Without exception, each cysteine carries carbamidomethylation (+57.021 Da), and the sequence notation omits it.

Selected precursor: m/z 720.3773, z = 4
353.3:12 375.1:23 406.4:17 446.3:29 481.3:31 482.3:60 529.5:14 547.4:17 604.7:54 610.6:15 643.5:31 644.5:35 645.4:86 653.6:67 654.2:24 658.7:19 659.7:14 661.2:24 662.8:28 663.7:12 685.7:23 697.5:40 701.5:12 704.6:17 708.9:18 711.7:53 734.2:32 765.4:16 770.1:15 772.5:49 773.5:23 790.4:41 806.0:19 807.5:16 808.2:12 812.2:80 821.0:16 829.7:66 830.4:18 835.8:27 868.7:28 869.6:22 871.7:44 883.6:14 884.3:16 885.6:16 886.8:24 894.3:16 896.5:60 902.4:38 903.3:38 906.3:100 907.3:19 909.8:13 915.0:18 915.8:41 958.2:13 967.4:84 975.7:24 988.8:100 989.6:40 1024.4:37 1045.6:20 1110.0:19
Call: IVPKDERDALVTEFQSFLENTATVR
Reliability: weak, 50%
Close rivals: LVPKDERDALVTEFQSFLENTATVR (weak, 50%)
The I/L forms fit the peaks equally well.
Measured neutral mass: 2877.480 Da
Peak labels (top candidate):
375.1,y3
446.3,y4
547.4,y5
661.2,y6
734.2,b13^2+
790.4,y7
807.5,b14^2+
871.7,y15^2+ or b15^2+
902.4,b24^3+
903.3,y8
915.0,b16^2+
988.8,b17^2+
1024.4,b9
1110.0,b19^2+

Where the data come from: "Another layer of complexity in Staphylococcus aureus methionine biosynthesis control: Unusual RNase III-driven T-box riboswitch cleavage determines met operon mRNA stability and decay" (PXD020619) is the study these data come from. Sample source (organism): Staphylococcus aureus subsp. aureus str. Newman. Sample conditions: strain: Newman; material: cells; medium: chemically defined medium without methionine; treatment: methionine addition after methionine deprivation; dose: 10 mM methionine; time: 240 min after methionine addition; method: Orbitrap Elite, label-free. enzyme=trypsin. Fragmentation mode: CID. Fragment masses are of low resolution, good to about 0.5 m/z.